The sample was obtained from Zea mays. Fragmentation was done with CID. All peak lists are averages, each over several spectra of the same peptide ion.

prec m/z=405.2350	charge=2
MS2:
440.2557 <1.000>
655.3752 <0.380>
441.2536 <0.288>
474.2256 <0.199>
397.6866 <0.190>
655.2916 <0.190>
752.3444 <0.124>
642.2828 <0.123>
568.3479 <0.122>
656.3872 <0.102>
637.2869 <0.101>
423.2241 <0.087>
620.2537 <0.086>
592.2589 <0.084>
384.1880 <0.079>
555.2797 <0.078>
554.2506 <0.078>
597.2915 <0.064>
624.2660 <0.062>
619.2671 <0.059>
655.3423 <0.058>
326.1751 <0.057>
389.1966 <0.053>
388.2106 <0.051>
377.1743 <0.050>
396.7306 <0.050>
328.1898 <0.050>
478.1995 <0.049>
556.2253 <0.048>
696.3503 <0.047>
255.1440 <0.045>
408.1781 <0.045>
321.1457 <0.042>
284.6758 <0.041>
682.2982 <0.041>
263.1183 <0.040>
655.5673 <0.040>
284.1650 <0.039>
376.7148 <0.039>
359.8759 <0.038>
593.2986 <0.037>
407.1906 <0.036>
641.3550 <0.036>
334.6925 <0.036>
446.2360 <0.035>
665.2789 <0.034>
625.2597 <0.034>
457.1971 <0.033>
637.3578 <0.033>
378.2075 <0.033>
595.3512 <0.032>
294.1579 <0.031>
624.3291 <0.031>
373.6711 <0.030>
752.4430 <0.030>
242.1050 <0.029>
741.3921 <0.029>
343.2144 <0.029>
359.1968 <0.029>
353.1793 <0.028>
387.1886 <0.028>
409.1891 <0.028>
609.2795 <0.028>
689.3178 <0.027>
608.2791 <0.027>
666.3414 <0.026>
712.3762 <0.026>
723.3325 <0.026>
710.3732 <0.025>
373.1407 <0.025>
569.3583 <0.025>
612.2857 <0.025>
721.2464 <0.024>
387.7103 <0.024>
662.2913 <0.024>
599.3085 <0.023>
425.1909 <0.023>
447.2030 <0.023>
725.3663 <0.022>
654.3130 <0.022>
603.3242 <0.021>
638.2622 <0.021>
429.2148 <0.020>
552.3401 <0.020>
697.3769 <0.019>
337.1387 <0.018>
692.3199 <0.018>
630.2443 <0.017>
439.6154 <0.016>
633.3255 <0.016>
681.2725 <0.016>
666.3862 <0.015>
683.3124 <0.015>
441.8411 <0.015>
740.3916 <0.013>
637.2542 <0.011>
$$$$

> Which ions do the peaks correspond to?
{"y4": 440.2557, "y5": 568.3479, "y5 2+": 284.6758, "y6": 655.3752, "y6 2+": 328.1898, "y7": 752.4430, "y7 2+": 376.7148, "b3": 242.1050, "y2-NH3": 255.1440, "y3-NH3": 326.1751, "y4-NH3": 423.2241, "y6-H2O": 637.3578, "b4-NH3": 353.1793, "y4 isotope": 441.2536, "y5 isotope": 569.3583, "y6 isotope": 656.3872}

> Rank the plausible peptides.
GPSKPAPR (confidence 99%)